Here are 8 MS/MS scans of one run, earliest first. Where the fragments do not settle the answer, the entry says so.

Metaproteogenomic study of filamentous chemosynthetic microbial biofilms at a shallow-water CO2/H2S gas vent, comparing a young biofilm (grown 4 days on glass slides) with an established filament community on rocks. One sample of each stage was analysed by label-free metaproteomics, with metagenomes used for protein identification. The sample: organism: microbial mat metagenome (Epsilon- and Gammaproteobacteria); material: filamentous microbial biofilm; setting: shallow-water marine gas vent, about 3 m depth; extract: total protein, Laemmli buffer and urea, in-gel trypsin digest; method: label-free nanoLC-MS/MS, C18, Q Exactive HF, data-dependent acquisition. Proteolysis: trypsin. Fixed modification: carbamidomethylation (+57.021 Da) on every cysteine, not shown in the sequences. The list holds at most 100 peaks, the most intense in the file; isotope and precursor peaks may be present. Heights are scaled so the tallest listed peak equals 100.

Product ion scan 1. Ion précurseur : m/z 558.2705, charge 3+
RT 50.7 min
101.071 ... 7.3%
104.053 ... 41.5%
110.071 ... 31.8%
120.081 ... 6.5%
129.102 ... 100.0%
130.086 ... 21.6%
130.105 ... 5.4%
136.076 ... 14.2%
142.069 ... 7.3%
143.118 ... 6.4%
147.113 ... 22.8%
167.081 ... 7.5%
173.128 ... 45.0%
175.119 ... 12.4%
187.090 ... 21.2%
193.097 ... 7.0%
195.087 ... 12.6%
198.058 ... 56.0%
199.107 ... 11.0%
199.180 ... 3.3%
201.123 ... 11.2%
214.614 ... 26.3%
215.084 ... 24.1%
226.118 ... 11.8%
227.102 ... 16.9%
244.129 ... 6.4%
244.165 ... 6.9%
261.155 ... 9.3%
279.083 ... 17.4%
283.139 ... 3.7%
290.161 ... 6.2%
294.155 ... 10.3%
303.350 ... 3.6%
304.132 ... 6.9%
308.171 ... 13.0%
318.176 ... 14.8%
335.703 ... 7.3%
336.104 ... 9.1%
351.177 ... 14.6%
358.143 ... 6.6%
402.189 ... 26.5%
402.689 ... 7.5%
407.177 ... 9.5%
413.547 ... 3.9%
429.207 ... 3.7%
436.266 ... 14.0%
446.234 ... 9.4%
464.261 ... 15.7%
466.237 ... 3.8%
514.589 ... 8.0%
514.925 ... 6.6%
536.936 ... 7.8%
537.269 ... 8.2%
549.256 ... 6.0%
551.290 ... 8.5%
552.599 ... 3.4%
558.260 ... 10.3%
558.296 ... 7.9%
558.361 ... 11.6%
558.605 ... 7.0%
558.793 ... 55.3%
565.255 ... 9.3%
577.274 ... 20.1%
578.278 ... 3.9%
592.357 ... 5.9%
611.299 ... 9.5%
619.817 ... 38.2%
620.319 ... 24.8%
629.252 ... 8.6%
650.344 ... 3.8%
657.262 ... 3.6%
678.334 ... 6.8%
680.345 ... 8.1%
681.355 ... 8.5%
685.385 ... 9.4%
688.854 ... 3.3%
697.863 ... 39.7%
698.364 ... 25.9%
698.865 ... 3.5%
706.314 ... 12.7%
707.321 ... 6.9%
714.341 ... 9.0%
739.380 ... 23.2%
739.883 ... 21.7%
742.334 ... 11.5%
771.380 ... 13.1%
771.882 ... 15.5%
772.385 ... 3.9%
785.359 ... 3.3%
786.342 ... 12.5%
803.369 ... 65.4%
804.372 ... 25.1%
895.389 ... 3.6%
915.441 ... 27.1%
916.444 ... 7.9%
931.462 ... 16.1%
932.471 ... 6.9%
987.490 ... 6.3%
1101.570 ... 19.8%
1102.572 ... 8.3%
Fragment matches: none made
ID: unassigned
Observed mass: 1671.790 Da

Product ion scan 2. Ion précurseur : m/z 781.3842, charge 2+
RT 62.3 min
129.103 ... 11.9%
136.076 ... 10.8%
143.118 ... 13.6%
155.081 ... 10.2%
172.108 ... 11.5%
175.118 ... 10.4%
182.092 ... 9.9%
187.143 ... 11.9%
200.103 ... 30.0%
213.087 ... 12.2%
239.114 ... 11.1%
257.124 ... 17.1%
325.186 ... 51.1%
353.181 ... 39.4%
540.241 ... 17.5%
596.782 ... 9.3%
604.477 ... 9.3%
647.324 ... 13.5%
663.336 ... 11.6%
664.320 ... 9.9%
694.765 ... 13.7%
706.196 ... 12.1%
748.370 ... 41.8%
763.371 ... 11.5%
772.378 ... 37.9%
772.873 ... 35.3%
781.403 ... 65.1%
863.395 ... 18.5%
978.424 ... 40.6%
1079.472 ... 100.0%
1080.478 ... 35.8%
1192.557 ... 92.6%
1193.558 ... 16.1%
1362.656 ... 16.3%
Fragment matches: none made
ID: unknown
Observed mass: 1560.754 Da

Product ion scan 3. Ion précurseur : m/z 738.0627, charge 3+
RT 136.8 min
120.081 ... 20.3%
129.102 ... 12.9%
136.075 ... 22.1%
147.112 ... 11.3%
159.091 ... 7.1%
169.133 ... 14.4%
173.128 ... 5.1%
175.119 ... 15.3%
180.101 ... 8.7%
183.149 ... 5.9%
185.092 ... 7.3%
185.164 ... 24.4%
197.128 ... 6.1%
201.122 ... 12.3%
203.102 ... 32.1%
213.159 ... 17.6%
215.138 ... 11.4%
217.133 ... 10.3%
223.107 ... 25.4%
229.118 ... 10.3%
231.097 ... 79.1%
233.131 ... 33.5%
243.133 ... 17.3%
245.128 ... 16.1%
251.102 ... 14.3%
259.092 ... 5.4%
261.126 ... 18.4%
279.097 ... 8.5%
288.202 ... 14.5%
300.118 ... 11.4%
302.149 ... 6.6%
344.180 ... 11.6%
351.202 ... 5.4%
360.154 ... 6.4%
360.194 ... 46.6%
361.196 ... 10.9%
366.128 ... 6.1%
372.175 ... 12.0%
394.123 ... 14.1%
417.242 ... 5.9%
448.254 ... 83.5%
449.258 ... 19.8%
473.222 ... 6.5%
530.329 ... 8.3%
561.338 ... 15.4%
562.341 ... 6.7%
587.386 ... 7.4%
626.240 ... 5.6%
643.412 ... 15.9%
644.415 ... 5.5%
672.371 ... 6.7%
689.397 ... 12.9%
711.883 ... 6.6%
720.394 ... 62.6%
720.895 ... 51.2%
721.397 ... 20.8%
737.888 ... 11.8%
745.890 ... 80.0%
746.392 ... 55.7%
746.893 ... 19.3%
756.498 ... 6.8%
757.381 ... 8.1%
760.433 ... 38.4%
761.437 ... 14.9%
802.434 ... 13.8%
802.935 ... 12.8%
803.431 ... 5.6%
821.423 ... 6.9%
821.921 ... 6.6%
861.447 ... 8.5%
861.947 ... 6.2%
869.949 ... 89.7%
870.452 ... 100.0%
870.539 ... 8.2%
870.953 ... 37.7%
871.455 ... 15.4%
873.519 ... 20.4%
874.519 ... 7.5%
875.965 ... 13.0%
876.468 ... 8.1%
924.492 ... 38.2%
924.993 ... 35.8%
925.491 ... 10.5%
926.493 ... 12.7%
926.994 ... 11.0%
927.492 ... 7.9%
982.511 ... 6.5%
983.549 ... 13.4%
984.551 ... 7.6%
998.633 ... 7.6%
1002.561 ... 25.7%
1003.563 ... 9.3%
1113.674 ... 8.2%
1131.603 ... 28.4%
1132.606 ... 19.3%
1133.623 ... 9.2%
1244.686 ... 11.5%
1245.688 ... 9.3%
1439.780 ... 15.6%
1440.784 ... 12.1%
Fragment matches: y1 175.119 | a2 185.164 | b2 213.159 | y2 288.202 | internal PSD 300.118 | b3 360.194 | b3 isotope 361.196 | y3 417.242 | y4 530.329 | internal PSDPND 626.240 | y5 643.412 | y5 isotope 644.415 | y12-NH3++ 711.883 | y12++ 720.394 | y12++ isotope 720.895 | y12++ 2nd isotope 721.397 | y6 756.498 | y14++ 821.423 | y14++ isotope 821.921 | y15++ 869.949 | y15++ isotope 870.452 | y7 870.539 | y15++ 2nd isotope 870.953 | y15++ 3rd isotope 871.455 | y16++ 926.493 | y16++ isotope 926.994 | y16++ 2nd isotope 927.492 | y8 998.633 | y12 1439.780 | y12 isotope 1440.784
ID: VLM[Oxidation]IPSDPNDDKNIILELR with an M+1 precursor, very high
Modified residues: oxidation on M3 | Calculated mass: 2210.1617 Da | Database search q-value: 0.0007 | Observed mass: 2211.166 Da (M+1 peak) | Order taken from the database: V1-L2, S6-D7, P8-D11

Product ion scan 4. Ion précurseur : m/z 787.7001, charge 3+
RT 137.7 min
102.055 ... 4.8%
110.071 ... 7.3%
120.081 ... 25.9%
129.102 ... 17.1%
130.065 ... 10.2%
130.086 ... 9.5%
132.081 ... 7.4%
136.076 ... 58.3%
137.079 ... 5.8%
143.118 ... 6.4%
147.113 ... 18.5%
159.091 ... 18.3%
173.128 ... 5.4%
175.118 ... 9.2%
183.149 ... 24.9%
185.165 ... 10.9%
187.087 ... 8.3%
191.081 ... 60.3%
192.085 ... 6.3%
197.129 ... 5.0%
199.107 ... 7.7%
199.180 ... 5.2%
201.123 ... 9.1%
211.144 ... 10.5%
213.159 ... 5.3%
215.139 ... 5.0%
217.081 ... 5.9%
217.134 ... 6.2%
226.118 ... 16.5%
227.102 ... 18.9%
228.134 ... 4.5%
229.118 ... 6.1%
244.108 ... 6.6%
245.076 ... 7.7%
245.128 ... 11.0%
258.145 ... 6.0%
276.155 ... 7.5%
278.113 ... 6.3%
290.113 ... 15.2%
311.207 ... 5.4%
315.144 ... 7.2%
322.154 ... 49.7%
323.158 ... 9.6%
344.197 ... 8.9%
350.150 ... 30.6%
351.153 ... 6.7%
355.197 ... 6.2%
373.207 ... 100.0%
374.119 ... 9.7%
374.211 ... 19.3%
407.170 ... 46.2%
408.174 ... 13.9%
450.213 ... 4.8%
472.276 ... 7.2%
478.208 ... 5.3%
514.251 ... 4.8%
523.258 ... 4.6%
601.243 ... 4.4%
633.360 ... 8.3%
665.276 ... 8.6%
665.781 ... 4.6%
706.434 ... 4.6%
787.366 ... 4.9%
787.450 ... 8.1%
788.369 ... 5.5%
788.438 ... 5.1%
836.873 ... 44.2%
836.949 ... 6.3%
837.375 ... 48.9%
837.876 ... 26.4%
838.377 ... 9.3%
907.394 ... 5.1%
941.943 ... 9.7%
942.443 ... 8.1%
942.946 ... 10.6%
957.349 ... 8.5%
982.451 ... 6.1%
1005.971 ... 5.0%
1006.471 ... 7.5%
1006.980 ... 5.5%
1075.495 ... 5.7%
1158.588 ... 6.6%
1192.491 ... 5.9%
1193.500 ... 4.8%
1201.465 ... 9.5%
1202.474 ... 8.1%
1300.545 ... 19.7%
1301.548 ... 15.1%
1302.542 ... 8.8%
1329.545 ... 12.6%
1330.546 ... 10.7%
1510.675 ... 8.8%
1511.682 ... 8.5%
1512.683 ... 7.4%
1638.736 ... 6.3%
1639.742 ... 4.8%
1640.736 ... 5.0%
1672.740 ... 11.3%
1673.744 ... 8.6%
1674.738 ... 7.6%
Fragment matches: immonium E 102.055 | immonium H 110.071 | immonium F 120.081 | y1-H2O 129.102 | y1-NH3 130.086 | immonium Y 136.076 | immonium Y isotope 137.079 | y1 147.113 | immonium W 159.091 | internal PI-CO 183.149 | internal LV-CO 185.165 | internal VP 197.129 | internal PE-CO 199.107 | internal PI 211.144 | internal LV 213.159 | internal PF-CO 217.134 | internal GAP 226.118 | internal PE 227.102 | internal WG 244.108 | internal PF 245.128 | y2-H2O 258.145 | y2 276.155 | internal WGA 315.144 | a2 322.154 | a2 isotope 323.158 | internal PFV 344.197 | b2 350.150 | b2 isotope 351.153 | y3-H2O 355.197 | y3 373.207 | y3 isotope 374.211 | b3 407.170 | b3 isotope 408.174 | y8-H2O++ 450.213 | y4 472.276 | b4 478.208 | y11++ 665.276 | y11++ isotope 665.781 | prec+++ 787.366 | y14++ 836.873 | y14++ isotope 837.375 | y14++ 2nd isotope 837.876 | y14++ 3rd isotope 838.377 | y16++ 941.943 | y16++ isotope 942.443 | y16++ 2nd isotope 942.946 | y18++ 1005.971 | y18++ isotope 1006.471 | y18++ 2nd isotope 1006.980 | y10 1192.491 | y10 isotope 1193.500 | y11 1329.545 | y11 isotope 1330.546 | y14 1672.740 | y14 isotope 1673.744 | y14 2nd isotope 1674.738
ID: YWGAPIPFVHCDDCGLVPEK with an M+1 precursor, very high
Modified residues: only the fixed ones | Calculated mass: 2359.0766 Da | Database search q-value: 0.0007 | Observed mass: 2360.078 Da (M+1 peak) | Order taken from the database: Y1-W2, P5-I6, P7-V9, C11-L16

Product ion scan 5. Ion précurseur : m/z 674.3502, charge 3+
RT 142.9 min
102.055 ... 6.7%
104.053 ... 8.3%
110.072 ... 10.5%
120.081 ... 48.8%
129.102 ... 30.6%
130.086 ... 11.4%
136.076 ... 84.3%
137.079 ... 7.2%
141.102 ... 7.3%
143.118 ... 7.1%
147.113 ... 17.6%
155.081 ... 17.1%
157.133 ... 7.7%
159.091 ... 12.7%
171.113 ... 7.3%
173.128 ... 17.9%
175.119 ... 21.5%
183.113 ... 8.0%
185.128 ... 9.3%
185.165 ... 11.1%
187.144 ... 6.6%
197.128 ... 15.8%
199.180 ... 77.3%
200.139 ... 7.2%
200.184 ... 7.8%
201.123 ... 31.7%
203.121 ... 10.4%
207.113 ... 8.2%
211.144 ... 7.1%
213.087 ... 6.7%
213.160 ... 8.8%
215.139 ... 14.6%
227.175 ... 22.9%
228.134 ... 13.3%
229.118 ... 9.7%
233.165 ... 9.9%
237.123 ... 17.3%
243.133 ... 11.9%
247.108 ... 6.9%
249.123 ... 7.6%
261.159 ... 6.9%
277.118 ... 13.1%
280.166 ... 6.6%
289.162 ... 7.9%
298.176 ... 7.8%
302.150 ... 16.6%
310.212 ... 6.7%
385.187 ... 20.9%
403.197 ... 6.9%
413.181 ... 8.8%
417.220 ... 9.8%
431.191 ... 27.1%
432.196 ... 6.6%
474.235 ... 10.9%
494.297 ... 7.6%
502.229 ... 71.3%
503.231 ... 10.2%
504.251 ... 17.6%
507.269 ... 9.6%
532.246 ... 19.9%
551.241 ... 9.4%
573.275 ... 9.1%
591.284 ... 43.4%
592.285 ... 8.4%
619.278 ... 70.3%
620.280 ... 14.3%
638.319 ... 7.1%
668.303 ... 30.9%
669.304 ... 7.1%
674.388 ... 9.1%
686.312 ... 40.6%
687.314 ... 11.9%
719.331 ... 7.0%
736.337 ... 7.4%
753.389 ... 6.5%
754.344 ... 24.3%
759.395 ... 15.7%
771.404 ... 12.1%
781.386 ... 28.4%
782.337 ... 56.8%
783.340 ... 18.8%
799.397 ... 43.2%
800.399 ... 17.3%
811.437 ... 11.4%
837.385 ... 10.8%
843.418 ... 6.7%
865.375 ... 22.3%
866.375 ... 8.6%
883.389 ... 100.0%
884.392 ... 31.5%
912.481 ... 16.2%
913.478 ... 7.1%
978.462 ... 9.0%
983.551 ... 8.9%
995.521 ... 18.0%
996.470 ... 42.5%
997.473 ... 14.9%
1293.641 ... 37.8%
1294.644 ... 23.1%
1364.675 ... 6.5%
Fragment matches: immonium E 102.055 | immonium F 120.081 | immonium Y 136.076 | immonium Y isotope 137.079 | y1 175.119 | a2 199.180 | a2 isotope 200.184 | b2 227.175 | internal PSI-H2O 280.166 | y2 289.162 | internal PSI 298.176 | internal PGF 302.150 | y3 417.220 | internal PGFE 431.191 | internal PGFE isotope 432.196 | internal PGFEA 502.229 | internal PGFEA isotope 503.231 | y4 504.251 | y5-H2O 573.275 | y5 591.284 | y5 isotope 592.285 | y11-H2O++ 638.319 | y6-H2O 736.337 | y6 754.344 | y7-H2O 865.375 | y7-H2O isotope 866.375 | y7 883.389 | y7 isotope 884.392 | b9 912.481 | b9 isotope 913.478 | y8-H2O 978.462 | y8 996.470 | y8 isotope 997.473 | y11 1293.641 | y11 isotope 1294.644 | y12 1364.675
ID: LIPGFEAPSILT[Formyl]YSSQNR, moderate; else LIPGFEAPSILTYS[Formyl]SQNR, very low; else LIPGFEAPSILTYSS[Formyl]QNR, very low
Observed mass: 2020.029 Da

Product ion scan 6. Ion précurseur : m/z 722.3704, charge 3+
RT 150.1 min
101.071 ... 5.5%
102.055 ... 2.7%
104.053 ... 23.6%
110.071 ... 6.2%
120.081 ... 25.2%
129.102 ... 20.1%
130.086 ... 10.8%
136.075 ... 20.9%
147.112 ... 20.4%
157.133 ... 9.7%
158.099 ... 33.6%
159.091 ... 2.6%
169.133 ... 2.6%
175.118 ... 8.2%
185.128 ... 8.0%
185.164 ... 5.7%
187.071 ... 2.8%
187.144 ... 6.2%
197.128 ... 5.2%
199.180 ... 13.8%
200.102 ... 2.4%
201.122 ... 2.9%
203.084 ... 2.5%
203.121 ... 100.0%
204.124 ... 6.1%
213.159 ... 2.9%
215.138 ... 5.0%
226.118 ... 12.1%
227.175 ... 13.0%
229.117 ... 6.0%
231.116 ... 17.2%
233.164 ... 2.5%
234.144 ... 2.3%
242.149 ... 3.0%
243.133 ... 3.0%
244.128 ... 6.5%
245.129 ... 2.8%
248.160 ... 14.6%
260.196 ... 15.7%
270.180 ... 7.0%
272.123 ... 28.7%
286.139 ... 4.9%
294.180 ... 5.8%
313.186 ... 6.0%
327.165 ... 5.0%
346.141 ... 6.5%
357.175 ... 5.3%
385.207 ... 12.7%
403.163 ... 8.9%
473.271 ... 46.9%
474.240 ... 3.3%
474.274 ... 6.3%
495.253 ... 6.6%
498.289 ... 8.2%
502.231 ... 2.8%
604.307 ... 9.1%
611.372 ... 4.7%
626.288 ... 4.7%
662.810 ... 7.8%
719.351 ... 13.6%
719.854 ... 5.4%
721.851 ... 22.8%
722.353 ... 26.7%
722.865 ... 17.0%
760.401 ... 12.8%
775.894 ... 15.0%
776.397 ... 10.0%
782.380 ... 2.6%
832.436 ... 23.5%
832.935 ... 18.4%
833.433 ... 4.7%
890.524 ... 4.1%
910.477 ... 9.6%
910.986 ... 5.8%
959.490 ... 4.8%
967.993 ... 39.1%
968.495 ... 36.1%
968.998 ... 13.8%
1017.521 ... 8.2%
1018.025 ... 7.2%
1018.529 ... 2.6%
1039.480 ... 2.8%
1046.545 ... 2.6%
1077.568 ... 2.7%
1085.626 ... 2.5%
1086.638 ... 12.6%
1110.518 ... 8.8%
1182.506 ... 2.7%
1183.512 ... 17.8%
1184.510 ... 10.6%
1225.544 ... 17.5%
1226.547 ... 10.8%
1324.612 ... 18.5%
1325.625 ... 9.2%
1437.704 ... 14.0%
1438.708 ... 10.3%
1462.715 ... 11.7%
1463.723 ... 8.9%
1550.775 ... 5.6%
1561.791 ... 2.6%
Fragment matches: immonium Q 101.071 | immonium M 104.053 | y1-H2O 129.102 | y1-NH3 130.086 | y1 147.112 | internal VL-CO 185.164 | internal DA 187.071 | internal LL-CO 199.180 | internal AQ 200.102 | a2 203.121 | a2 isotope 204.124 | internal VL 213.159 | internal PQ 226.118 | internal LL 227.175 | b2 231.116 | y2 248.160 | internal GVL 270.180 | internal VDG 272.123 | internal VDA 286.139 | internal PQT 327.165 | b3 346.141 | internal DGVL 385.207 | b4 403.163 | y4 473.271 | a5 474.240 | y4 isotope 474.274 | b5 502.231 | y5 604.307 | y12++ 662.810 | y13++ 719.351 | y13++ isotope 719.854 | y7 760.401 | y14++ 775.894 | y14++ isotope 776.397 | y15++ 832.436 | y15++ isotope 832.935 | y15++ 2nd isotope 833.433 | y17++ 910.477 | y17++ isotope 910.986 | y18++ 967.993 | y18++ isotope 968.495 | y18++ 2nd isotope 968.998 | y19++ 1017.521 | y19++ isotope 1018.025 | y19++ 2nd isotope 1018.529 | y9 1039.480 | y10 1110.518 | y11 1225.544 | y11 isotope 1226.547 | y12 1324.612 | y12 isotope 1325.625 | y13 1437.704 | y13 isotope 1438.708 | b14 1462.715 | b14 isotope 1463.723 | y14 1550.775 | b15 1561.791
ID: MVDGVLLLVDAQEGVMPQTK, carrying a sodium ion in place of a proton (+21.982 Da) at an undetermined site, high
Observed mass: 2164.089 Da

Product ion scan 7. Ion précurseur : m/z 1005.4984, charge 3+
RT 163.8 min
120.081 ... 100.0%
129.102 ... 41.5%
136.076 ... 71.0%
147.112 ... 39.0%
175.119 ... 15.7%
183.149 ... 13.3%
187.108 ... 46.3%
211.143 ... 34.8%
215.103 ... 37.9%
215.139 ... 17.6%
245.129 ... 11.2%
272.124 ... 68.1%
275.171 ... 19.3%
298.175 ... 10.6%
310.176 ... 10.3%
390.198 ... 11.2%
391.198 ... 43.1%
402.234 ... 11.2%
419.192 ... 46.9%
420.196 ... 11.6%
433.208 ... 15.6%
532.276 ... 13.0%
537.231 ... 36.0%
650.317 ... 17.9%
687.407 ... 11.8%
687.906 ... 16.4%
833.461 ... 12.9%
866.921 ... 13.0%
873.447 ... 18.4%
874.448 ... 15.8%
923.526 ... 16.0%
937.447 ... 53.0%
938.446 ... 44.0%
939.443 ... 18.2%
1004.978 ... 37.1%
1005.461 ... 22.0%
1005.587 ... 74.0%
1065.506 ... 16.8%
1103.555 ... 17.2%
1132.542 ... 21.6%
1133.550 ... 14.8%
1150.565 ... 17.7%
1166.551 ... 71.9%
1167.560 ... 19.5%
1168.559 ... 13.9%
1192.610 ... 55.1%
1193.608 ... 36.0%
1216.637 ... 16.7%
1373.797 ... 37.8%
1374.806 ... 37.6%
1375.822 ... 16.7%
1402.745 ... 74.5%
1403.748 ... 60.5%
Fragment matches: immonium F 120.081 | y1-H2O 129.102 | y1 147.112 | a2 187.108 | b2 215.103 | internal LT 215.139 | internal PF 245.129 | b3 272.124 | y3 275.171 | y4 390.198 | a4 391.198 | b4 419.192 | b4 isotope 420.196 | internal GFID 433.208 | b5 532.276 | y5 537.231 | y6 650.317 | b15++ 866.921 | y9-CH4SO 873.447 | y9-CH4SO isotope 874.448 | y9 937.447 | y9 isotope 938.446 | y9 2nd isotope 939.443 | y10 1065.506 | b10 1132.542 | b10 isotope 1133.550 | y11 1166.551 | y11 isotope 1167.560 | y11 2nd isotope 1168.559
ID: DVGFIDDLKEPFENLLTQGMVLM[Oxidation]DGAK with an M+3 precursor, very high
Modified residues: oxidation on M23 | Calculated mass: 3010.4668 Da | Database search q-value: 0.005 | Observed mass: 3013.473 Da (M+3 peak) | Order taken from the database: D1-V2, D6-E10, P11-L15, G19-V21, G25-A26

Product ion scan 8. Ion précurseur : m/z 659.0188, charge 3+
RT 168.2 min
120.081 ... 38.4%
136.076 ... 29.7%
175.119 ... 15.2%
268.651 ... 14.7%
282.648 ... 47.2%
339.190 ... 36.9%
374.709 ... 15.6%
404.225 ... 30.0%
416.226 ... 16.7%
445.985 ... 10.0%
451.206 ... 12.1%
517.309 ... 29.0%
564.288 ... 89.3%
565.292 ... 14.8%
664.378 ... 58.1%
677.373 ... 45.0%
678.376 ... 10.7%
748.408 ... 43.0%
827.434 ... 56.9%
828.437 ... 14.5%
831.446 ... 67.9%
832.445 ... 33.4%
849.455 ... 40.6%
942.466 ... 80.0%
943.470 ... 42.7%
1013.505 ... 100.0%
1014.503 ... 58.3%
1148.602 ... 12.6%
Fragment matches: y1 175.119 | y4++ 282.648 | y5++ 339.190 | y6++ 374.709 | y3 451.206 | y4 564.288 | y4 isotope 565.292 | y5 677.373 | y5 isotope 678.376 | y6 748.408
ID: GKDTIGLGLEEIALLM[Oxidation]ER with an M+1 precursor, moderate
Observed mass: 1974.035 Da (M+1 peak)